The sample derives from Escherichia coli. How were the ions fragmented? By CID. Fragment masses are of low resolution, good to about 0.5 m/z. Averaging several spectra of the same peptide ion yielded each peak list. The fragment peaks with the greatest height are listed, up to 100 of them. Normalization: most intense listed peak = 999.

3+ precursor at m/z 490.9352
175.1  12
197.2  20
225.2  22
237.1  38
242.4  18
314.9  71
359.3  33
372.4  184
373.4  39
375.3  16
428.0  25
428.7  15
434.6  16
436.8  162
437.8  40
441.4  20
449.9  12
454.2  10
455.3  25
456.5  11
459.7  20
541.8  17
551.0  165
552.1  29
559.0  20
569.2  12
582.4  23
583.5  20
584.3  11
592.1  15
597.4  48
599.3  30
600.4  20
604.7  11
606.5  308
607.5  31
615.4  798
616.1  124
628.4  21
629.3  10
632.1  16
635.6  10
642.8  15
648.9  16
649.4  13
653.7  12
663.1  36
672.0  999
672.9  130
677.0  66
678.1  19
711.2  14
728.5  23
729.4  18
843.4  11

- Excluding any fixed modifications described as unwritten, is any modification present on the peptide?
  No reportable modification.

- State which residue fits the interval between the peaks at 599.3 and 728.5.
  Measured gap 129.2 versus residue mass 129.0: a match to glutamate (E).

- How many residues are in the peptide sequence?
  12 residues long.

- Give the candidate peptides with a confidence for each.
  KIEIDEDRLPSR (prob. 99%)

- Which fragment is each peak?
  359.3 y3
628.4 y5
314.9 y5++
372.4 y6++
436.8 y7++
551.0 y9++
615.4 y10++
672.0 y11++
599.3 b5
728.5 b6
455.3 y4-NH3
606.5 y10-H2O++
225.2 b2-NH3
582.4 b5-NH3
629.3 y5 isotope

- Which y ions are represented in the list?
  y3, y5, y6, y7, y9, y10 and y11.

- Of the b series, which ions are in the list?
  b5 and b6.

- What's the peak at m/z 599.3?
  At m/z 599.3: b5, corresponding to the first 5 residues (KIEID), charge 1+.

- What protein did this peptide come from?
  Inner membrane protein YfdC (yfdC, P37327), residues 25 to 36.